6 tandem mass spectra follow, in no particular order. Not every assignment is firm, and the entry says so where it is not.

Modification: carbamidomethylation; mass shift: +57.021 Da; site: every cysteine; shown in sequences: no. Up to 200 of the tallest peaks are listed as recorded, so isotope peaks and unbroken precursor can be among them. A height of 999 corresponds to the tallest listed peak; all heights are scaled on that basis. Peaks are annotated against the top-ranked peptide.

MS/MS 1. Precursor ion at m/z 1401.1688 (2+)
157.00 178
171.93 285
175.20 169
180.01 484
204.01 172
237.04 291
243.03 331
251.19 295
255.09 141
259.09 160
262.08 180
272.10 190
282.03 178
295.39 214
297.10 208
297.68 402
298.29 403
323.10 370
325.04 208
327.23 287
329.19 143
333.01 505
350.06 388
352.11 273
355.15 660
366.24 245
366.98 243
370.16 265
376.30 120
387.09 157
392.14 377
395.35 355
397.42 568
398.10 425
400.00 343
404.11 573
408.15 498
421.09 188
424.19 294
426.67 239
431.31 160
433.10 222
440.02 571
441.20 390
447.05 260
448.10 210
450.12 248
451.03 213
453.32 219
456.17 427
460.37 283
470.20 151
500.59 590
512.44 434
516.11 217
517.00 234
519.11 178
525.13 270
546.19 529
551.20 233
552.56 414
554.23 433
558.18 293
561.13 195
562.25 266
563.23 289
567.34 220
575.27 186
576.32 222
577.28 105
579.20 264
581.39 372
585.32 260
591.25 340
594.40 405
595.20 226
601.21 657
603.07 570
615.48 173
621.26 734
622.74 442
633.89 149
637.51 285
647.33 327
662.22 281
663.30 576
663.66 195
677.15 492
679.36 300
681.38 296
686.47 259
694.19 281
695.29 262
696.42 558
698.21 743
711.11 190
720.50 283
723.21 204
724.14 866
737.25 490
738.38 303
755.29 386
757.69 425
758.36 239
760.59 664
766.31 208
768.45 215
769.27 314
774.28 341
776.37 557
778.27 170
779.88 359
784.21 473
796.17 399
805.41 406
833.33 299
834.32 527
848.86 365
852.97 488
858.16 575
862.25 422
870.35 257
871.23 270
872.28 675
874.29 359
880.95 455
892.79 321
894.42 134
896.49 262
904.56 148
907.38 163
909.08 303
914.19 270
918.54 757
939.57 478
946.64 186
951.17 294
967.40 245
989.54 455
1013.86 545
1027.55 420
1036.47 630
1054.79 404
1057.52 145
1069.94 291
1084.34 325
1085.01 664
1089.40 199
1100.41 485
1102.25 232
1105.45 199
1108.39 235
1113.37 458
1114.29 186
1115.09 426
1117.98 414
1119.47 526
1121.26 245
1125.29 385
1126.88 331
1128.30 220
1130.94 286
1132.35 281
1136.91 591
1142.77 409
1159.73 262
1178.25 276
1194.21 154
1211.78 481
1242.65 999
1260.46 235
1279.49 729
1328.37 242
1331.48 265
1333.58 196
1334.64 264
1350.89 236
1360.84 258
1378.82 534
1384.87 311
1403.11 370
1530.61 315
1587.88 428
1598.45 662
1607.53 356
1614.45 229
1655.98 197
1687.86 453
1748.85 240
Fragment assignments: 204.01: y2+, 333.01: y3+, 447.05: y4+, 576.32: y5+, 577.28: y5+ M+1, 601.21: b6+, 663.30: y6+, 696.42: b7-H2O+, 758.36: y7-H2O+, 776.37: y7+, 880.95: y16++, 939.57: y8+, 1194.21: y22++, 1333.58: y11+
Likeliest peptide: LDSVEGLLLTAGNQGCAYYLSENEGK
Posterior probability: 60%

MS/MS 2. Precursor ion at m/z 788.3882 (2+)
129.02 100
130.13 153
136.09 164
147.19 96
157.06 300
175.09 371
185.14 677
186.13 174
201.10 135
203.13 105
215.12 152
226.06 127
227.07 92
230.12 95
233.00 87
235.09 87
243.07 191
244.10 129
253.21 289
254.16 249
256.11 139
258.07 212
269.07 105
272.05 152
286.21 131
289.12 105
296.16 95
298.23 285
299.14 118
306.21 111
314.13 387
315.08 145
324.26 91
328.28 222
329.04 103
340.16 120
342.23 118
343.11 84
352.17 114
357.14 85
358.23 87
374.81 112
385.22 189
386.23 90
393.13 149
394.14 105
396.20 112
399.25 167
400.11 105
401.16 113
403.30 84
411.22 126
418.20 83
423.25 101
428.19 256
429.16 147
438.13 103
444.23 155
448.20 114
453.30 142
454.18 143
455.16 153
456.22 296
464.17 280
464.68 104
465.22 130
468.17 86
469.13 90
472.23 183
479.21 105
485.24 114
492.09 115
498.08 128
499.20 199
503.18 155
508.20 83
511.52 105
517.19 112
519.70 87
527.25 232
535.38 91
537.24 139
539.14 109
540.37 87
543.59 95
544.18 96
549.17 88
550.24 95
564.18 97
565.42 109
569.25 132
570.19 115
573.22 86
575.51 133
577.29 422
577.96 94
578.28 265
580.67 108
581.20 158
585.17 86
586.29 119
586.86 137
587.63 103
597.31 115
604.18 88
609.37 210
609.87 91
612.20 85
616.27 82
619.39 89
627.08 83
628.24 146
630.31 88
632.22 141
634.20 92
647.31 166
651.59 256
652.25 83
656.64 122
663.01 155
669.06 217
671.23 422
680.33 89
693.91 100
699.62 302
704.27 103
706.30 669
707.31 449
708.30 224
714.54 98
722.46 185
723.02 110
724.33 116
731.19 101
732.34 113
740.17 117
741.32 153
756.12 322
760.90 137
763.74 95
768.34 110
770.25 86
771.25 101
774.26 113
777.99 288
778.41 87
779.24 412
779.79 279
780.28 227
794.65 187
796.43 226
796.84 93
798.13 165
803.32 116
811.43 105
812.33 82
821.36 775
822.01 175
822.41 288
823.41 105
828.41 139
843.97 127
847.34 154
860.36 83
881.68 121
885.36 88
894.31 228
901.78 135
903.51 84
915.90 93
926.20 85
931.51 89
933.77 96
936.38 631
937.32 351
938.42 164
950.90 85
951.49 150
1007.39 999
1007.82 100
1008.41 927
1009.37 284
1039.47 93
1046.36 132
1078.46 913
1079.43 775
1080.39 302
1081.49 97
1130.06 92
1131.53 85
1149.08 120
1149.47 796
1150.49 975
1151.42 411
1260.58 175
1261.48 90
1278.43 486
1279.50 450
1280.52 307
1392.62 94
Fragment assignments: 157.06: a2+ or y1-H2O+, 175.09: y1+, 185.14: b2+, 289.12: y2-NH3+, 298.23: b3+, 306.21: y2+, 393.13: y3+, 399.25: a4+, 464.17: y4+, 569.25: b6+, 577.29: y5+, 706.30: y6+, 779.24: p-H2O++, 821.36: y7+, 936.38: y8+, 937.32: y8+ M+1, 1007.39: y9+, 1078.46: y10+, 1079.43: y10+ M+1, 1149.47: y11+, 1278.43: y12+, 1279.50: y12+ M+1
Likeliest peptide: LALEAAADDELASMR
Posterior probability: 99%
Error: +0.5 ppm; Protein match: MotA/TolQ/ExbB proton channel (Tery_4448, Q10WD9); Order not shown by the fragments: L1-A2

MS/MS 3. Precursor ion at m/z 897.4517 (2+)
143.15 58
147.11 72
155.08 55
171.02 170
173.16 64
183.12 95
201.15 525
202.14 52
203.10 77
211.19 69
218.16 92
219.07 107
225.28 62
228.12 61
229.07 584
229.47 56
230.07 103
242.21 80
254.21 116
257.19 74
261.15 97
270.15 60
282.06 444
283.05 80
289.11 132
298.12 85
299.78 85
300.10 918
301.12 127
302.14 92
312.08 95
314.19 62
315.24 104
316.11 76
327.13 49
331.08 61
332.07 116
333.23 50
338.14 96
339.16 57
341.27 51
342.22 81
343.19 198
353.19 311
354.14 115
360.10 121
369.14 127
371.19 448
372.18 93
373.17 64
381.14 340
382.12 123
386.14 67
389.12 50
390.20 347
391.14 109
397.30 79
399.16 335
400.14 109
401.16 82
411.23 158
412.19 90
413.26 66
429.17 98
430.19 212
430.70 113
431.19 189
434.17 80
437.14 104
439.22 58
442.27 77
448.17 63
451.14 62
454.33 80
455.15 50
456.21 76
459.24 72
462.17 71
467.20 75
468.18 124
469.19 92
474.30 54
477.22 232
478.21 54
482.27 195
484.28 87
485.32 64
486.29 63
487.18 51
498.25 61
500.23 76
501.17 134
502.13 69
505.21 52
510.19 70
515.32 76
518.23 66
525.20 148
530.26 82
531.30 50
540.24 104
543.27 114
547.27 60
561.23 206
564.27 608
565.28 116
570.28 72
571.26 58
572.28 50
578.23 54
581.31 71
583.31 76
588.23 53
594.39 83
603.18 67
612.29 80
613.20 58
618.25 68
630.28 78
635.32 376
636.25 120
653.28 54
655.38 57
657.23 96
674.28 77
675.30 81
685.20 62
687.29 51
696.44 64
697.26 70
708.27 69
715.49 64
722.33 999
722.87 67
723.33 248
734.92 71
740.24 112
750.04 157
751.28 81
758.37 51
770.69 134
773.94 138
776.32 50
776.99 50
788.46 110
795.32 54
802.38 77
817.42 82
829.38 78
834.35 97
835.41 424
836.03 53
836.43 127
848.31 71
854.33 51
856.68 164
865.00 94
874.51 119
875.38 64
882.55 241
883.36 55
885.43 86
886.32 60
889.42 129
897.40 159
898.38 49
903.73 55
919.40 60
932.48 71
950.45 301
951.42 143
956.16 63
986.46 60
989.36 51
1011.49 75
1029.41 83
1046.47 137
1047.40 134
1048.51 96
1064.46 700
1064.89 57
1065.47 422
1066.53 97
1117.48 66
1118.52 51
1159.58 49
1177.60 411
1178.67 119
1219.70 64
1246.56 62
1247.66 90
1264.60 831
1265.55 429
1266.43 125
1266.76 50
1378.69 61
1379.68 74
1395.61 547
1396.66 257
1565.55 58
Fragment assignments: 147.11: y1+, 201.15: a2+, 218.16: y2+, 229.07: b2+, 282.06: b3-H2O+, 289.11: y3+, 300.10: b3+, 371.19: a4+, 381.14: b4-H2O+, 382.12: b4-H2O+ M+1, 390.20: y4+, 391.14: y4+ M+1, 399.16: b4+, 400.14: b4+ M+1, 459.24: y5-H2O+, 477.22: y5+, 478.21: y5+ M+1, 530.26: b5+, 547.27: y6-NH3+, 564.27: y6+, 565.28: y6+ M+1, 618.25: y7-NH3+, 635.32: y7+, 636.25: y7+ M+1, 722.33: y8+, 817.42: y9-H2O+, 835.41: y9+, 932.48: y10-H2O+, 950.45: y10+, 951.42: y10+ M+1, 1046.47: y11-H2O+, 1064.46: y11+, 1177.60: y12+, 1178.67: y12+ M+1, 1246.56: y13-H2O+, 1264.60: y13+, 1265.55: y13+ M+1, 1395.61: y14+, 1396.66: y14+ M+1
Likeliest peptide: EVAVMSINDISASSTAAK
Posterior probability: 99%
Error: +0.7 ppm; Protein match: Uncharacterized protein (Tery_1810, Q114K7); Order not shown by the fragments: E1-V2

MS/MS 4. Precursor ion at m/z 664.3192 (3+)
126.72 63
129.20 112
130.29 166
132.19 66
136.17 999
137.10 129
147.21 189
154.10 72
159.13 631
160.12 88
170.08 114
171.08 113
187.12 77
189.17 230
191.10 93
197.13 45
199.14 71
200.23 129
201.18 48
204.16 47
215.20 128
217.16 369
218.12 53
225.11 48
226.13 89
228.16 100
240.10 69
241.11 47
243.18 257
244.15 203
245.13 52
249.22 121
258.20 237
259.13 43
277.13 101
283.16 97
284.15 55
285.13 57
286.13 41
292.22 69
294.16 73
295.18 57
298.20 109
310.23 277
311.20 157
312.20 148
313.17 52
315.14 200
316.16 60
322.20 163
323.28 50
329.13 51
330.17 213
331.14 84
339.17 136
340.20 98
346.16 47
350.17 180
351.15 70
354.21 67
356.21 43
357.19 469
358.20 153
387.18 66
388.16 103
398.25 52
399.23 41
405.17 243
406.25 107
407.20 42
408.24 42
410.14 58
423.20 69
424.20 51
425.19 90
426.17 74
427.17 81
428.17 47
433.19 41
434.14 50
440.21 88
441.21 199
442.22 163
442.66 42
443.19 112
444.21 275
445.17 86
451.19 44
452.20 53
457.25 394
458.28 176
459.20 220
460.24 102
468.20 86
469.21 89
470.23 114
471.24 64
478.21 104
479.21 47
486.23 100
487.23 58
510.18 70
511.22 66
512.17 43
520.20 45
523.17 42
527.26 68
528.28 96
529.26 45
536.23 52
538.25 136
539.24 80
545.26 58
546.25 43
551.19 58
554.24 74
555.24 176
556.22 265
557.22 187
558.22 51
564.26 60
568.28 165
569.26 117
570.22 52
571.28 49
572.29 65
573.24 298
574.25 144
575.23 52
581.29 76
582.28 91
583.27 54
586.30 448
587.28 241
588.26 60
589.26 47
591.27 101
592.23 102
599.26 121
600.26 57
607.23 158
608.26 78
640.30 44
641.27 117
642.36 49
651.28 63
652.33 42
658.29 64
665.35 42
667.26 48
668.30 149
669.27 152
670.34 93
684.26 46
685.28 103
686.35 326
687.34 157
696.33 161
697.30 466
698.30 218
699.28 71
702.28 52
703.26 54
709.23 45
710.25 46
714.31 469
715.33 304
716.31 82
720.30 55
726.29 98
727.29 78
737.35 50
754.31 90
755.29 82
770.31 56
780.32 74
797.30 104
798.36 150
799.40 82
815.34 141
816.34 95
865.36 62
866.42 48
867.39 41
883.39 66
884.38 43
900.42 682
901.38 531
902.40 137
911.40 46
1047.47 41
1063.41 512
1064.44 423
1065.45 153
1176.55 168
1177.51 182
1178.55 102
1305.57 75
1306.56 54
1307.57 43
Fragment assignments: 136.17: immonium Y, 147.21: y1+, 159.13: immonium W, 217.16: b2+, 310.23: y2+, 330.17: b3+, 440.21: y3-NH3+, 441.21: b4-H2O+, 457.25: y3+, 459.20: b4+, 555.24: b5-H2O+, 556.22: b5-NH3+, 568.28: y4-H2O+, 573.24: b5+, 574.25: b5+ M+1, 586.30: y4+, 668.30: b6-H2O+, 669.27: b6-NH3+, 686.35: b6+, 687.34: b6+ M+1, 696.33: y5-H2O+, 697.30: y5-NH3+, 698.30: y5-NH3+ M+1, 714.31: y5+, 815.34: b7+, 816.34: b7+ M+1, 900.42: y6+, 1063.41: y7+, 1064.44: y7+ M+1, 1176.55: y8+, 1305.57: y9+, 1306.56: y9+ M+1
Likeliest peptide: SEIENIEIYWQEFYK
Posterior probability: 99%
Error: -0.1 ppm; Protein match: 5-methyltetrahydropteroyltriglutamate--homocysteine methyltransferase (metE, Q117R7); Order not shown by the fragments: S1-E2

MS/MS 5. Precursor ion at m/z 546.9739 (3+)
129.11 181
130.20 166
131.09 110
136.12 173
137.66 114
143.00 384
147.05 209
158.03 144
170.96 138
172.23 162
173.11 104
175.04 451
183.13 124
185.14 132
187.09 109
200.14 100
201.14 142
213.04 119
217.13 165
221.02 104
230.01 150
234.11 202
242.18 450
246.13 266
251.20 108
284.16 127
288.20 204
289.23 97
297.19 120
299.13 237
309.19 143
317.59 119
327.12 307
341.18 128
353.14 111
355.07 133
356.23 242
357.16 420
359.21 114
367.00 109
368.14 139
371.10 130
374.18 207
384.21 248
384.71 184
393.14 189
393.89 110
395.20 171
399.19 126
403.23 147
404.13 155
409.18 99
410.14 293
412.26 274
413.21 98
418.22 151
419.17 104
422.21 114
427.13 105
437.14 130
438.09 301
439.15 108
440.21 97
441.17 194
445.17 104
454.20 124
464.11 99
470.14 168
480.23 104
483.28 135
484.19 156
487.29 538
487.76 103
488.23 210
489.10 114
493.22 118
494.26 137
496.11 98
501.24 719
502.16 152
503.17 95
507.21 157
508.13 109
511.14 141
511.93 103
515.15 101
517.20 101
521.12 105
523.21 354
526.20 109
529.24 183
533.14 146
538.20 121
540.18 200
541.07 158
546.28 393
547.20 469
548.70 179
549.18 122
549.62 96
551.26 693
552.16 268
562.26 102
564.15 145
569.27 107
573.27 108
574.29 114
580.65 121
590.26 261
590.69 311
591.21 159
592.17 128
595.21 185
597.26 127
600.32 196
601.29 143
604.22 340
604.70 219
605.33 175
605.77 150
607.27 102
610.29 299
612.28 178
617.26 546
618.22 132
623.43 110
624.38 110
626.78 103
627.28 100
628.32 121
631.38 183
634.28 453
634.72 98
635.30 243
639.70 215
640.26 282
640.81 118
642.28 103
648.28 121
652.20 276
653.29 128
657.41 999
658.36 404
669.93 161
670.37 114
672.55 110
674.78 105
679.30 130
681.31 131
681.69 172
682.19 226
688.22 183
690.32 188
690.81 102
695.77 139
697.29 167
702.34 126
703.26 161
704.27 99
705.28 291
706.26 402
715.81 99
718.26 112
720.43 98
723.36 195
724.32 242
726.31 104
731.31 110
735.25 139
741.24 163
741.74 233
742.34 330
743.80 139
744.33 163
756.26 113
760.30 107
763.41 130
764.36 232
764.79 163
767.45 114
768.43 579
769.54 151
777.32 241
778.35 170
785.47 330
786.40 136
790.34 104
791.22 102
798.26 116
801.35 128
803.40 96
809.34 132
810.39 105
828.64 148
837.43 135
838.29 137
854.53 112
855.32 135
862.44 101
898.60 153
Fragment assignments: 147.05: y1+, 246.13: y2+, 374.18: y3+, 487.29: y4+, 551.26: b5-H2O+, 552.16: b5-H2O+ M+1, 569.27: b5+, 600.32: y5+, 657.41: y6+, 658.36: y6+ M+1, 670.37: b6+, 741.24: b7+, 785.47: y7+, 786.40: y7+ M+1, 898.60: y8+
Likeliest peptide: EPDNLTALQGLLQVK
Posterior probability: 99%
Error: +0.6 ppm; Protein match: Tetratricopeptide TPR_2 (Tery_2395, Q112G1); Order not shown by the fragments: E1-L5

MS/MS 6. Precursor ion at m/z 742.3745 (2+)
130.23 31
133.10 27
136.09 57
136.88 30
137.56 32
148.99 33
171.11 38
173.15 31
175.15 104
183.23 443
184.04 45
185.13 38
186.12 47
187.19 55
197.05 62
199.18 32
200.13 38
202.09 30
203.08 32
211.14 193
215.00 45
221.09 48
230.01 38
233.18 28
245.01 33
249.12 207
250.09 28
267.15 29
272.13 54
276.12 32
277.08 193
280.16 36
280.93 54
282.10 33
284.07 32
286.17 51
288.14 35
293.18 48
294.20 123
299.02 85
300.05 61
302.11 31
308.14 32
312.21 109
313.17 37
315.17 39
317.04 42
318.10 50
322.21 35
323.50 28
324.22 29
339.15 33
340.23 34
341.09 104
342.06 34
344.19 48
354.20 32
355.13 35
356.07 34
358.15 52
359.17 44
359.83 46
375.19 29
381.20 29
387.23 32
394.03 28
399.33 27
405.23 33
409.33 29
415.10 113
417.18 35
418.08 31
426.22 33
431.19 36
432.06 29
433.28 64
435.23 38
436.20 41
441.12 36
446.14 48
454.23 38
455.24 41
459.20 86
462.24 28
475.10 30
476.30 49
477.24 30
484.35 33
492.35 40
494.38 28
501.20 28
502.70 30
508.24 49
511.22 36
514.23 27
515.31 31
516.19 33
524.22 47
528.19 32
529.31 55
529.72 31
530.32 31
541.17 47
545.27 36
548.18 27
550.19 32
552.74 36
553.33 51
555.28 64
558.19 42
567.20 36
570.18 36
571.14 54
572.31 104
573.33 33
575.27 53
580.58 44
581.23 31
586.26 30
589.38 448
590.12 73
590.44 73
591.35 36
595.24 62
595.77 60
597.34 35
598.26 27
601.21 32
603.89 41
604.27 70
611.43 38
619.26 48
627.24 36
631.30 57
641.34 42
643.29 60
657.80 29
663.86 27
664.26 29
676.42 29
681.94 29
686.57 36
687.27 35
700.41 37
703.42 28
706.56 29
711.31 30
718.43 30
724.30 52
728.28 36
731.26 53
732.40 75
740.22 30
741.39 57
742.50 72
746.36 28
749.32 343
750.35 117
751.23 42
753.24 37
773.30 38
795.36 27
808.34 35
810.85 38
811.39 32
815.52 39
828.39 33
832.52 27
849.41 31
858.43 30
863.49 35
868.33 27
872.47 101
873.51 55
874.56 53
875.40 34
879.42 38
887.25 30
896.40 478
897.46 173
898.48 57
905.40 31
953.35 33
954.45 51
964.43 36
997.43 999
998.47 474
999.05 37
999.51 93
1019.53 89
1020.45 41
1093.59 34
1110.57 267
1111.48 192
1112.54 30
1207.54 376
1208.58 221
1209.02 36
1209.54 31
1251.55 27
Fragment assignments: 175.15: y1+, 249.12: a2+, 277.08: b2+, 288.14: y2+, 435.23: y3+, 459.20: a4+, 492.35: y4+, 572.31: y5-NH3+, 573.33: y5-NH3+ M+1, 589.38: y5+, 749.32: y6+, 750.35: y6+ M+1, 896.40: y7+, 897.46: y7+ M+1, 997.43: y8+, 998.47: y8+ M+1, 1110.57: y9+, 1111.48: y9+ M+1, 1207.54: y10+, 1208.58: y10+ M+1
Likeliest peptide: FEPITFCPGFLR
Posterior probability: 99%
Error: +1.0 ppm; Protein match: Conserved hypothetical protein CHP03032 domain-containing protein (Tery_0317, Q119N2); Order not shown by the fragments: F1-E2

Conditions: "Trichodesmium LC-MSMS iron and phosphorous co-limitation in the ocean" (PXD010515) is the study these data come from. Source species: Trichodesmium erythraeum IMS101. Cleaved with trypsin. Which instrument? Orbitrap Fusion. The fragment scans are low resolution (about ±0.5 m/z).